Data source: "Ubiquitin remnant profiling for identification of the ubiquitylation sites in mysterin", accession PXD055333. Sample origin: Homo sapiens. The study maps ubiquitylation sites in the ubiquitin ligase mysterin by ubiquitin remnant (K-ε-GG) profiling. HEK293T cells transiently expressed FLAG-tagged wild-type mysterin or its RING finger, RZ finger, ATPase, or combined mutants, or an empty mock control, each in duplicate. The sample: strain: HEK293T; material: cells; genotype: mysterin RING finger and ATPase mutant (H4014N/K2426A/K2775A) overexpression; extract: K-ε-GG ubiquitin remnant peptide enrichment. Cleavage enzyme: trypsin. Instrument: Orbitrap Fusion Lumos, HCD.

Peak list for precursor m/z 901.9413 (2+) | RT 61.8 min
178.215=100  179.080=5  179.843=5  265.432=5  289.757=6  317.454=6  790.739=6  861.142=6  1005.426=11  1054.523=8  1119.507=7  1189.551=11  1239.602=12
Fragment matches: 1005.426 = y8; 1189.551 = y10; 1054.523 = y9-CH4SO; 1239.602 = y11-CH4SO
Interpretation: VSAK[GG]NALESYAFNM[Oxidation]K
Chance of being right: 60%
Precursor neutral mass: 1801.868 Da